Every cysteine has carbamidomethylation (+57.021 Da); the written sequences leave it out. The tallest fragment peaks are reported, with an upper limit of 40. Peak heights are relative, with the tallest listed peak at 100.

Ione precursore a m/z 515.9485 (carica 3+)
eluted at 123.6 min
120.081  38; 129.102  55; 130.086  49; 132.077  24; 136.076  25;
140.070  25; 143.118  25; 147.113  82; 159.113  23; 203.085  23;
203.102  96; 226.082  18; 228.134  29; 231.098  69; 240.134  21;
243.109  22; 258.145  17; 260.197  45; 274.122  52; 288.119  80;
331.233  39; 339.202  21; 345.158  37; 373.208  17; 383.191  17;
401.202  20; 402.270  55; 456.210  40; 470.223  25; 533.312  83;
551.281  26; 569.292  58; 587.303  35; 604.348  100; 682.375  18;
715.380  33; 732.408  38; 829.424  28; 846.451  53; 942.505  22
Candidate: TEGLSVLNQAMAAIK
Match confidence: very strong, 99%
Other contenders: none in contention
PTMs: none | Intensity explained: 82% | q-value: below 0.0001 | Protein: Eukaryotic translation initiation factor 2 subunit 1 (eif2s1b, A0A8C4IF41) | Location: 245-259 | Measured neutral mass: 1544.824 Da
Explained peaks:
y1 147.113
y2 260.197
y3 331.233
y4 402.270
y5 533.312
y6 604.348
y7 732.408
y8 846.451
b2 231.098
b3 288.119
b4 401.202
b6 587.303
y1-H2O 129.102
y1-NH3 130.086
y7-NH3 715.380
y8-NH3 829.424
b4-H2O 383.191
b5-H2O 470.223
b6-H2O 569.292
b7-H2O 682.375
a2 203.102
a4 373.208
int(AM) 203.085
int(LN) 228.134
int(GLS-H2O) 240.134
int(NQ) 243.109
int(GLS) 258.145
int(AMA) 274.122
int(AMAA) 345.158

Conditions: Sample organism: Dicentrarchus labrax. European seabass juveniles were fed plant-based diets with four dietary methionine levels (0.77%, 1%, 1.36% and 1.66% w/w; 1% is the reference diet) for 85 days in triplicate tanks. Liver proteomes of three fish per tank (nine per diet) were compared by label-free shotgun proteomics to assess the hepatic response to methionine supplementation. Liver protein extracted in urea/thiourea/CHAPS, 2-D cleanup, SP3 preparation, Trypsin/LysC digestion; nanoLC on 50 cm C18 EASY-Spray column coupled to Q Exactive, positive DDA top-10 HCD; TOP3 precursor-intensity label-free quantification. Sample conditions: material: liver; time: 85 days of feeding. Protein cleavage by trypsin. Spectra were acquired on Q Exactive.